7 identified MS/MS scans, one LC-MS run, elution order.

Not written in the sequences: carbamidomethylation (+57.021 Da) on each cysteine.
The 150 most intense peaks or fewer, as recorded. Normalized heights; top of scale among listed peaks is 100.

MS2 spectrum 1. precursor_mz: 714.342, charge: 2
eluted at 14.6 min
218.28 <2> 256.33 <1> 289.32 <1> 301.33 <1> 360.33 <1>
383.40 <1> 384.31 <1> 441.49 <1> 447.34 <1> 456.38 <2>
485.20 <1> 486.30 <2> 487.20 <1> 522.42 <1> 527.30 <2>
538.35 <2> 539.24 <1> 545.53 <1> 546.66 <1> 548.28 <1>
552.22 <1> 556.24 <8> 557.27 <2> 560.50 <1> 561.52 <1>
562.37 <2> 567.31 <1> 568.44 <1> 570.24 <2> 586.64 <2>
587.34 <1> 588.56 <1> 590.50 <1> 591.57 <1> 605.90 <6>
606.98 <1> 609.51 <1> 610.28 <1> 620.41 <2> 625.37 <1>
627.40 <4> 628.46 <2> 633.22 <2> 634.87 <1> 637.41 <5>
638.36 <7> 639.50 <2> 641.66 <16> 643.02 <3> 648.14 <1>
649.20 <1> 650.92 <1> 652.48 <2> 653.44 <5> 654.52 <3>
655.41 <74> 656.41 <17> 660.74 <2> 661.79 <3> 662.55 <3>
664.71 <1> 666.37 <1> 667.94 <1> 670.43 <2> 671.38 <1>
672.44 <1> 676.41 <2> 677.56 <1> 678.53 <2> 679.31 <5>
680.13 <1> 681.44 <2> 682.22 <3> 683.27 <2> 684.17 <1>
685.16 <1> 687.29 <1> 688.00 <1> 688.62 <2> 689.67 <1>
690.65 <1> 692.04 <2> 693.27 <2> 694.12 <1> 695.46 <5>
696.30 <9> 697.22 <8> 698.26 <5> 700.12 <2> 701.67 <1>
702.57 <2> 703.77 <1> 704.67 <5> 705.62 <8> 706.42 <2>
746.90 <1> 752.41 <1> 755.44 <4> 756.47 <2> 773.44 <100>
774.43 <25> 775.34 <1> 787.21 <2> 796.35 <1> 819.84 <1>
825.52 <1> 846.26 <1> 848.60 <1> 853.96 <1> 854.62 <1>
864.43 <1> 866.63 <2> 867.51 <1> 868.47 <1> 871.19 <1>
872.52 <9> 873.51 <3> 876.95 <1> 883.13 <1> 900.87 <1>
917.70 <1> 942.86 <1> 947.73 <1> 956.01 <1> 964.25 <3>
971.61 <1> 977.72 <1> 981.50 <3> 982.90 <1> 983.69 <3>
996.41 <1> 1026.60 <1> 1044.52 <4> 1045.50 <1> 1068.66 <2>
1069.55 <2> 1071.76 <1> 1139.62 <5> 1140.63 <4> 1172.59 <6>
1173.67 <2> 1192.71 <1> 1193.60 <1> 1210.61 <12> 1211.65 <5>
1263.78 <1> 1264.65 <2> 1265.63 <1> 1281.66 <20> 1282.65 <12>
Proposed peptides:
1. AIAQGDVPNDSAAAQ | 0.99
Theoretical neutral mass: 1426.6688 Da
Intensity explained: 63%
Peak annotations:
773.44 y8
655.41 b7
774.43 y8 13C
1281.66 b14
656.41 b7 13C
1210.61 b13
1282.65 b14 13C
872.52 y9
705.62 parent-H2O^2
556.24 b6
638.36 b7-NH3
1172.59 y12
1139.62 b12
1211.65 b13 13C
637.41 b7-H2O
755.44 y8-H2O
1044.52 y11
627.40 a7
1140.63 b12 13C
873.51 y9 13C
981.50 b10
557.27 b6 13C
1068.66 b11
866.63 b9
676.41 y7
1264.65 b14-NH3
1173.67 y12 13C
639.50 b7-NH3 13C
1069.55 b11 13C
1045.50 y11 13C
1265.63 b14-NH3 13C
867.51 b9 13C

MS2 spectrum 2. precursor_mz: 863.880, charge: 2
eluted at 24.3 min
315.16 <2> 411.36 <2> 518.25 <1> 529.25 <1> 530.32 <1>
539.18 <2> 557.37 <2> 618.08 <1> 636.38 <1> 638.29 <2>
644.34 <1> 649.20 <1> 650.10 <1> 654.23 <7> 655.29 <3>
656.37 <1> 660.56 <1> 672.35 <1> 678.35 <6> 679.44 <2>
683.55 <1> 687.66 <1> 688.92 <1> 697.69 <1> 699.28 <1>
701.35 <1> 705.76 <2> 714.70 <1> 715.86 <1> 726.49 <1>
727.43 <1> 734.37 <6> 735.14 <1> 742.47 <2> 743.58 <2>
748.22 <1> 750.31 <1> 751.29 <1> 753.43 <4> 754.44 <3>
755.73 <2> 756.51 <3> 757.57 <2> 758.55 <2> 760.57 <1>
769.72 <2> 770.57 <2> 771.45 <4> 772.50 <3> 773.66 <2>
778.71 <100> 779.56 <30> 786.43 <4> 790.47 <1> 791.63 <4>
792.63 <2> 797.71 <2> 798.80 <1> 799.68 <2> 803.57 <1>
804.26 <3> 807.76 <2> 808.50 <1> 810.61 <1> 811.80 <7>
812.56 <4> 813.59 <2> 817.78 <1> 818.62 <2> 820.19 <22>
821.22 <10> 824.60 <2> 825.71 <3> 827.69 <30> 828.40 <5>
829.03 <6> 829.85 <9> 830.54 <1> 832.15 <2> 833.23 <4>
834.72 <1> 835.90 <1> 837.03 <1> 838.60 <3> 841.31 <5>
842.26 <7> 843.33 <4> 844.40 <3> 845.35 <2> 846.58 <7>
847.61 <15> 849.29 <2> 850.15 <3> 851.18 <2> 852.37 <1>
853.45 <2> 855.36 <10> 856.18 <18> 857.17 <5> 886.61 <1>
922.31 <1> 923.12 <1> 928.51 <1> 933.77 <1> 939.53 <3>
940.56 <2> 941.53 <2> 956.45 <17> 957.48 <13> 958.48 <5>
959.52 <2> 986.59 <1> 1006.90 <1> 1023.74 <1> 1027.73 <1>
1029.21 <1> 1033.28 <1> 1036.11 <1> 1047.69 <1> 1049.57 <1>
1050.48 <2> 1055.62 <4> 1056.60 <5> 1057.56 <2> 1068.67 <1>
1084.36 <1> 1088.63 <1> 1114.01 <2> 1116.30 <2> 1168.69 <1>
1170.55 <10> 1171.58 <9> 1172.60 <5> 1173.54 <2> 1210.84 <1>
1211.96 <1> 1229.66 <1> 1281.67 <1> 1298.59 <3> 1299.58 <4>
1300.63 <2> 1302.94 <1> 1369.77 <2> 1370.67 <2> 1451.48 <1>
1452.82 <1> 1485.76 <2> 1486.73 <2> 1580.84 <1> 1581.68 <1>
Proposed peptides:
1. ELDAQDVDYCELEK | 0.90
Theoretical neutral mass: 1725.7403 Da
Intensity explained: 16%
Peak annotations:
956.45 y7
957.48 y7 13C
1170.55 y9
1171.58 y9 13C
654.23 b6-H2O
678.35 y5
841.31 y6
753.43 b7-H2O
771.45 b7
1055.62 y8
939.53 y7-NH3
1298.59 y10
940.56 y7-NH3 13C
539.18 b5-H2O
679.44 y5 13C

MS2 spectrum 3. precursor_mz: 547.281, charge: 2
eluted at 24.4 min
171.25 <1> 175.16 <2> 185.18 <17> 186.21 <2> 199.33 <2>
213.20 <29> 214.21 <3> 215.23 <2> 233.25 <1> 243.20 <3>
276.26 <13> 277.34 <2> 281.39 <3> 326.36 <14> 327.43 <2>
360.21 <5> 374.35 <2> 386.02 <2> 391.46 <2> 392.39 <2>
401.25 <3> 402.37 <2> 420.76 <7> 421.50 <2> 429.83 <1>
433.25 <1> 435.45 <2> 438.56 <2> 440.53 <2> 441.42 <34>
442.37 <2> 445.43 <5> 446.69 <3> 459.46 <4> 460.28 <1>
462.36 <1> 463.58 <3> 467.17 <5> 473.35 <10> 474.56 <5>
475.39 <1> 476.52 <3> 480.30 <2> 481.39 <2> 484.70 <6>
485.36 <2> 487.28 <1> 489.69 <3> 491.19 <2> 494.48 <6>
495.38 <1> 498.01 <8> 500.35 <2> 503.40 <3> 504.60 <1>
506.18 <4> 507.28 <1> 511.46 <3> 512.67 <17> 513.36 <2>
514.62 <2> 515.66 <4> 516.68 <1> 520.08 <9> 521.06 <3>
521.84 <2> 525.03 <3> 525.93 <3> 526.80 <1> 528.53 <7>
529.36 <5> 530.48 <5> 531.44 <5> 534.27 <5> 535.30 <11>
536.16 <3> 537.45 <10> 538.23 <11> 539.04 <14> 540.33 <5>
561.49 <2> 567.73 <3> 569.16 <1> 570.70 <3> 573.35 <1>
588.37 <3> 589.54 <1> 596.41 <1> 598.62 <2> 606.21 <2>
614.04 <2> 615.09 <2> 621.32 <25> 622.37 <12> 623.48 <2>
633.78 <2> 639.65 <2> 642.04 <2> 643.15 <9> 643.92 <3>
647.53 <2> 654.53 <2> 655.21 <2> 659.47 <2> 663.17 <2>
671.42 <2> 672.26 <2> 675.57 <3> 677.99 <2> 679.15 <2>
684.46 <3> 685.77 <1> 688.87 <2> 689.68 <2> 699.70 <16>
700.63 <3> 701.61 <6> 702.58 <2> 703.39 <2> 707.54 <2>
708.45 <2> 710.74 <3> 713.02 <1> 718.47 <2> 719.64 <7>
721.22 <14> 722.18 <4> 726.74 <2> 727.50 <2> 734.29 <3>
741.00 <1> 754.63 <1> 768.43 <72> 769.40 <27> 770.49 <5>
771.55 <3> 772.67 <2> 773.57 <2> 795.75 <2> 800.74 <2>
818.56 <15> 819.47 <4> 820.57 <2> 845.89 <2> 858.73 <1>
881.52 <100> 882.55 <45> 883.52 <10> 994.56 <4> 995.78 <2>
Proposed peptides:
1. VLLFDDDTR | 0.99
Theoretical neutral mass: 1092.5451 Da
Intensity explained: 51%
Peak annotations:
881.52 y7
768.43 y6
882.55 y7 13C
441.42 y7^2
213.20 b2
769.40 y6 13C
621.32 y5
185.18 a2
818.56 b7
326.36 b3
276.26 y2
622.37 y5 13C
538.23 parent-H2O^2
473.35 b4
445.43 a4
819.47 b7 13C
994.56 y8
588.37 b5
175.16 y1
589.54 b5 13C

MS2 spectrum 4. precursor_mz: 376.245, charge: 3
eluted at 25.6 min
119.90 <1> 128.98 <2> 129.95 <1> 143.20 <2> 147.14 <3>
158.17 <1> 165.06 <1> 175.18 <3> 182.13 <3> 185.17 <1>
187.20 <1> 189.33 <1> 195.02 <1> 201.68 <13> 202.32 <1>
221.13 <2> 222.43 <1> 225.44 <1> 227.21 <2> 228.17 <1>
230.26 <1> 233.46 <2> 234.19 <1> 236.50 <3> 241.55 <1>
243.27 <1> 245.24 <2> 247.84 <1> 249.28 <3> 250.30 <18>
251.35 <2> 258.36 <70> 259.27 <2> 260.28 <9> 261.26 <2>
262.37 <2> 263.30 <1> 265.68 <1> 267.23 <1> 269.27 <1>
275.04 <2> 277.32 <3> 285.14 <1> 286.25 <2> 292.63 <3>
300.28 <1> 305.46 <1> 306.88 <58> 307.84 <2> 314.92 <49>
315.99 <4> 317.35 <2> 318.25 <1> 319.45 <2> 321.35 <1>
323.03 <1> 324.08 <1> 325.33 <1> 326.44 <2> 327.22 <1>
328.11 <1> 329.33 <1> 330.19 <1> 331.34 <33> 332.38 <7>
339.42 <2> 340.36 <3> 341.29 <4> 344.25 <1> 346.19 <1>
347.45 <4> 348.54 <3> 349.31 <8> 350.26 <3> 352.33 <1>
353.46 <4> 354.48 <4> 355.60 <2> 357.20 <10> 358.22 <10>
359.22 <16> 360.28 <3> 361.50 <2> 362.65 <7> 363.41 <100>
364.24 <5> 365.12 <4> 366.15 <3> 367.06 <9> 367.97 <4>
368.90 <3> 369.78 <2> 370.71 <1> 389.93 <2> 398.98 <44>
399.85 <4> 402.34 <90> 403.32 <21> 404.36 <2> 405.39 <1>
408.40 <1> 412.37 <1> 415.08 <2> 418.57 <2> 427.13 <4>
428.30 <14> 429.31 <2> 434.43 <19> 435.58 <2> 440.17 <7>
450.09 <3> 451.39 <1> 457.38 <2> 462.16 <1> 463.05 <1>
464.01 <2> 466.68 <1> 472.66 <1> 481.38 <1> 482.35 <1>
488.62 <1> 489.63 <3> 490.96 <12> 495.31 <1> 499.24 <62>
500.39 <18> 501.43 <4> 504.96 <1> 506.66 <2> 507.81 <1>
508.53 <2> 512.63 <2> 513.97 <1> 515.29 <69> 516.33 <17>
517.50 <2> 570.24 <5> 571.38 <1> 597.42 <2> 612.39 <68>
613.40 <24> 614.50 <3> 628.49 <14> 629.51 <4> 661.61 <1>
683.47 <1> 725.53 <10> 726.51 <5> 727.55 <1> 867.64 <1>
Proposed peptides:
1. KIDAALIAAIK | 0.99
Theoretical neutral mass: 1125.7121 Da
Intensity explained: 76%
Peak annotations:
363.41 b7^2
402.34 y4
258.36 y5^2
515.29 y5
612.39 b6
499.24 b5
306.88 b6^2
314.92 y6^2
398.98 b8^2
331.34 y3
613.40 b6 13C
403.32 y4 13C
434.43 b9^2 or y9-H2O^2
500.39 b5 13C
250.30 b5^2
516.33 y5 13C
628.49 y6
428.30 b4
201.68 y4^2
490.96 b10^2 or y10-H2O^2
725.53 b7
357.20 b3
260.28 y2
726.51 b7 13C
629.51 y6 13C
147.14 y1
429.31 b4 13C

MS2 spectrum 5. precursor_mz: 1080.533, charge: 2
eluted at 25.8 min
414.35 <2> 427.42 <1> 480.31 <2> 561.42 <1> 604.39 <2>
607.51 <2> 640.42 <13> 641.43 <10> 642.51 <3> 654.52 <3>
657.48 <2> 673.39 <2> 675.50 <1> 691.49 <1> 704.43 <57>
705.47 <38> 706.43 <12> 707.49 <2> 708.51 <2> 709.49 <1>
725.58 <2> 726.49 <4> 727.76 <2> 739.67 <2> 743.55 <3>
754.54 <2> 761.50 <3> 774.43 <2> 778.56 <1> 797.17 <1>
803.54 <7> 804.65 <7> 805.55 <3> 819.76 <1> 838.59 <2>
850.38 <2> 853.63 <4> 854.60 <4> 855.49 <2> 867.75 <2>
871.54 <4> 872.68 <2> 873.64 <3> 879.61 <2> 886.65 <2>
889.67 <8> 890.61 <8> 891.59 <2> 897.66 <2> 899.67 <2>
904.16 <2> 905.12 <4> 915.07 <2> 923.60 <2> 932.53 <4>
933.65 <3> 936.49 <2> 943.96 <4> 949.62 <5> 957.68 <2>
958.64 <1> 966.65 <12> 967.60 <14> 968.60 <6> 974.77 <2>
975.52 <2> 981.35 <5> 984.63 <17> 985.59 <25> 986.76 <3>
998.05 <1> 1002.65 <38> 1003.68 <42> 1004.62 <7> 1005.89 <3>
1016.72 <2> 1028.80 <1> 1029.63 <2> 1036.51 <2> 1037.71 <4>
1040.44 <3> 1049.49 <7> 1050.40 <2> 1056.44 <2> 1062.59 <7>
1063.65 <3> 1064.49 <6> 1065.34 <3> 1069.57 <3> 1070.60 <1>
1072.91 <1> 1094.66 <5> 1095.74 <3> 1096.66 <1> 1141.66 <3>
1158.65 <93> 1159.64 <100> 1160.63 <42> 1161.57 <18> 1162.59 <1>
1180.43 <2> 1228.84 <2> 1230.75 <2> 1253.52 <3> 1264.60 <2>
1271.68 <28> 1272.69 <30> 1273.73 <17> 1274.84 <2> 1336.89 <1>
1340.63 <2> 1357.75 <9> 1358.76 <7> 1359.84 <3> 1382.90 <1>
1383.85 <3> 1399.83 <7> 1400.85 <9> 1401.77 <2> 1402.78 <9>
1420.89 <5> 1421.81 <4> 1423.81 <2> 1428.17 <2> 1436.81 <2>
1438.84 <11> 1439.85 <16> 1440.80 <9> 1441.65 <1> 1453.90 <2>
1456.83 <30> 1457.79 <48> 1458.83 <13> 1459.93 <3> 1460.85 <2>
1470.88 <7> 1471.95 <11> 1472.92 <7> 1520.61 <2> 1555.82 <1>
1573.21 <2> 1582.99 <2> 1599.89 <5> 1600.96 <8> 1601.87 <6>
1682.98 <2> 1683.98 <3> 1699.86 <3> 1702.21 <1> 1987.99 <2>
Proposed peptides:
1. SSTSVVEAQLPEEVPEGM[Oxidation]VR | 0.90
Theoretical neutral mass: 2159.0416 Da
Intensity explained: 36%
Peak annotations:
1158.65 y10
704.43 y6
1002.65 b10
1456.83 b14
1271.68 y11
985.59 b10-NH3
984.63 b10-H2O
1439.85 b14-NH3
1438.84 b14-H2O
1357.75 b13
1440.80 b14-NH3 13C
889.67 b9
1470.88 y13
803.54 y7
1358.76 b13 13C
1399.83 y12
1599.89 y14
932.53 y8
871.54 b9-H2O
1141.66 y10-NH3
986.76 b10-NH3 13C
743.55 b8-H2O
761.50 b8
1228.84 b12
1340.63 b13-NH3
872.68 b9-H2O 13C
899.67 y16^2

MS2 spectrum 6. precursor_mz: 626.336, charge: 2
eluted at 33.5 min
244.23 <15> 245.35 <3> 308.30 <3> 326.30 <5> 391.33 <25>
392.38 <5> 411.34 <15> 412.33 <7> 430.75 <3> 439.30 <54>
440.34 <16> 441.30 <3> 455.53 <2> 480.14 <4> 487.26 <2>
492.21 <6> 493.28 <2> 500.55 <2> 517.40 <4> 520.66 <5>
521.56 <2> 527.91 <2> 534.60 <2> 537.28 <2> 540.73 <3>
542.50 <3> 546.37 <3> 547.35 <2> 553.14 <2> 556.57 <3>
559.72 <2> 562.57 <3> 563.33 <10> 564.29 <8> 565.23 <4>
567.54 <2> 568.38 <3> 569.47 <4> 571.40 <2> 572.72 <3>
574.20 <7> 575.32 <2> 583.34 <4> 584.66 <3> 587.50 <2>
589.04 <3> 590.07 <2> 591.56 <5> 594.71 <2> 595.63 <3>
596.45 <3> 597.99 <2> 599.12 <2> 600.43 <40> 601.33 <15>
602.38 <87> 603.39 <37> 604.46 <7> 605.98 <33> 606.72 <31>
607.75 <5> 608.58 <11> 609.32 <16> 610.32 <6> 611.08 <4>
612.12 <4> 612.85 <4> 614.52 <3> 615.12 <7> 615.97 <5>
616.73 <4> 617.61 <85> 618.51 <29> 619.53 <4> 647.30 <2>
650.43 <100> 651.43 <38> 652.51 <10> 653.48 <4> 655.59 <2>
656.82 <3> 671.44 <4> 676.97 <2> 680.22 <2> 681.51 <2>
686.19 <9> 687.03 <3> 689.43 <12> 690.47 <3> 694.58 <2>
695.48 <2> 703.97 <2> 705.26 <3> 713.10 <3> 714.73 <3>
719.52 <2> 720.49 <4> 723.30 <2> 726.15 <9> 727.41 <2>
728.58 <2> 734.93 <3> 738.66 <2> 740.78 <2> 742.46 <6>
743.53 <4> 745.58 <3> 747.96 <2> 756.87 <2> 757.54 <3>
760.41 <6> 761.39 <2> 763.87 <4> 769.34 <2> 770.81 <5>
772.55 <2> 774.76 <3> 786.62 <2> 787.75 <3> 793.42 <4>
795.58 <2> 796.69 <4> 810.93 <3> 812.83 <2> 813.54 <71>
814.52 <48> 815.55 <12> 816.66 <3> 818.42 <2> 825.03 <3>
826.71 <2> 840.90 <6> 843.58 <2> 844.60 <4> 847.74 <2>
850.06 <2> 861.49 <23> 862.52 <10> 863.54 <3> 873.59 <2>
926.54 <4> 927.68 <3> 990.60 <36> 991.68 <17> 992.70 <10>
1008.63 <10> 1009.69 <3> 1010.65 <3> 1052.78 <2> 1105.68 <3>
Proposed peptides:
1. [Gln->pyro-Glu]-QTLLYSATFPK | 0.99
Theoretical neutral mass: 1250.6547 Da
Intensity explained: 58%
Peak annotations:
650.43 y6
602.38 b5
617.61 parent-H2O^2
813.54 y7
439.30 b4
814.52 y7 13C
651.43 y6 13C
603.39 b5 13C
990.60 b9-H2O
391.33 y3
861.49 b8
991.68 b9-H2O 13C
440.34 b4 13C
244.23 y2
411.34 a4
689.43 b6
862.52 b8 13C
1008.63 b9
563.33 y5
742.46 b7-H2O
760.41 b7
326.30 b3
392.38 y3 13C
926.54 y8
671.44 b6-H2O
743.53 b7-H2O 13C
546.37 y5-NH3
690.47 b6 13C
1009.69 b9 13C
308.30 b3-H2O
1105.68 b10
927.68 y8 13C
761.39 b7 13C

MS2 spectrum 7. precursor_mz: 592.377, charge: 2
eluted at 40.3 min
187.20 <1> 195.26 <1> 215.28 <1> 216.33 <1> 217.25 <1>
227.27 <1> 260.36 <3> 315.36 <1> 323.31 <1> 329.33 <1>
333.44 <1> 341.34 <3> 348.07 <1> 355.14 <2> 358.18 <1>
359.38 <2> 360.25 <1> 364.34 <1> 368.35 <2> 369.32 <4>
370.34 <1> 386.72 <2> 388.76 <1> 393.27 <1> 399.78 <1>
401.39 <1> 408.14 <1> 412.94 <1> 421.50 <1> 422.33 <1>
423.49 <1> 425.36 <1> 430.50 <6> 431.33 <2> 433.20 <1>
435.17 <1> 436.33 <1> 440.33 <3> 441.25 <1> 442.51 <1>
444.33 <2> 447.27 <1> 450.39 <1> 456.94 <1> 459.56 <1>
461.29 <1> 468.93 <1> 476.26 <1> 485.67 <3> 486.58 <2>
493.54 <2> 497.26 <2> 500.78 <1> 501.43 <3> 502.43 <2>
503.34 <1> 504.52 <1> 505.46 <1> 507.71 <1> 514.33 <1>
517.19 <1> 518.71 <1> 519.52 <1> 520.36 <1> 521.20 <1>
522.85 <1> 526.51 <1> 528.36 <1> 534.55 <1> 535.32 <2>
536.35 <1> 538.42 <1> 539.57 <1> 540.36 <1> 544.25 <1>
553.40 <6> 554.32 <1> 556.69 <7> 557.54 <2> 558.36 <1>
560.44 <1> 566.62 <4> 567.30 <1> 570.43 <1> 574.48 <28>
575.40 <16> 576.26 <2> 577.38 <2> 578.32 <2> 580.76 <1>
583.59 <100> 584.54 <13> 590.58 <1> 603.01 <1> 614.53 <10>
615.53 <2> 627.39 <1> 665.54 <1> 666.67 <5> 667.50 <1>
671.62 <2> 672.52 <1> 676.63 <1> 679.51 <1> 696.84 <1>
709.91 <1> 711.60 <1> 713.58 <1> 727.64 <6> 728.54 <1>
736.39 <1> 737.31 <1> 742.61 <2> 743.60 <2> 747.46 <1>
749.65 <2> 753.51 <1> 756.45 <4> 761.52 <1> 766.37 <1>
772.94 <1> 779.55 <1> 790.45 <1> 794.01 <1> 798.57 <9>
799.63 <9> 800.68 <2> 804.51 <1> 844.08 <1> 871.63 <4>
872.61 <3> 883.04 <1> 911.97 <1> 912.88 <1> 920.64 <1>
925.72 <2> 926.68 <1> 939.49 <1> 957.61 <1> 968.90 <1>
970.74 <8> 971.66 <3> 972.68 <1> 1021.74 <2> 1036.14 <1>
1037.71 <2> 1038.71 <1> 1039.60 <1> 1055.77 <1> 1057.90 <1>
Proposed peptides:
1. QSGIALLAGLIK | 0.99
Theoretical neutral mass: 1182.7336 Da
Intensity explained: 41%
Peak annotations:
583.59 parent-H2O^2
614.53 y6
798.57 y8
553.40 b6-NH3
430.50 y4
727.64 y7
369.32 b4-NH3
440.33 b5-NH3
501.43 y5
260.36 y2
615.53 y6 13C
431.33 y4 13C
370.34 b4-NH3 13C
728.54 y7 13C
554.32 b6-NH3 13C
441.25 b5-NH3 13C

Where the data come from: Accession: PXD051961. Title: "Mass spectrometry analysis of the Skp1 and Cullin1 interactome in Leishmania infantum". Species of origin: Leishmania infantum. Recorded for this sample: material: promastigote cells; genotype: 3xmyc-mCherry::CUL1 tagged; treatment: anti-myc pull-down, bait CUL1; extract: anti-myc immunoprecipitate, on-bead tryptic digest. Cleavage enzyme: trypsin. The instrument in this experiment was LTQ Orbitrap Velos; ions were fragmented by CID. Fragment tolerance: 0.5 m/z.